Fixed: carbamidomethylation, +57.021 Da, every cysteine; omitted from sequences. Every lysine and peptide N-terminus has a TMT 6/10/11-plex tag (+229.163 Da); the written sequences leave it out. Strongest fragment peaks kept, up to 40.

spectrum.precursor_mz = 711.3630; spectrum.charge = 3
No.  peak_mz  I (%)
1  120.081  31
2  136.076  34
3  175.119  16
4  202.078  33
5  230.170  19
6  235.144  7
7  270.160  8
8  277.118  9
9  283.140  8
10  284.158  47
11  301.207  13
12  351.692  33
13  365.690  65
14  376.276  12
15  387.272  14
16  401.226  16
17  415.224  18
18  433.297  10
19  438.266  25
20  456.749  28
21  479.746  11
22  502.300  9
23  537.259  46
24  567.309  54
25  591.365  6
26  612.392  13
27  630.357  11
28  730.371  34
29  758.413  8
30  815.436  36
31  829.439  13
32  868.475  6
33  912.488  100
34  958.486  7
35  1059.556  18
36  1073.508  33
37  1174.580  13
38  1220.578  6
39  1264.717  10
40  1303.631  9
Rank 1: AHEYVEDFPGQQDVLR
How sure: highly likely, 90%
Monoisotopic mass: 2131.0537 Da
Mass error: +6.3 ppm
Bonds covered: 14 of 15
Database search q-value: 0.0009
Precursor neutral mass: 2131.067 Da
Specificity: one end was not made by the enzyme
Assignments:
imm F: 120.081
imm Y: 136.076
y1: 175.119
cleaved tag: 230.170
int(PGQ): 283.140
b3++: 284.158
b1: 301.207
b4++: 365.690
y3: 387.272
b5++: 415.224
b2: 438.266
y8++: 456.749
b6++: 479.746
y4: 502.300
b7++: 537.259
b3: 567.309
y5: 630.357
b4: 730.371
y6: 758.413
y7: 815.436
b5: 829.439
y8: 912.488
b6: 958.486
y9: 1059.556
b7: 1073.508
y10: 1174.580
b8: 1220.578
y11: 1303.631

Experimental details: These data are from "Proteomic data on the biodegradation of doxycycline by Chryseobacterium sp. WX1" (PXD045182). Sample: Chryseobacterium sp. P567. Experimental condition: strain: WX1; material: cells; time: 24 h; medium: doxycycline degradation medium. Cleavage enzyme: trypsin. Mass spectrometer Orbitrap Exploris 480, fragmentation HCD.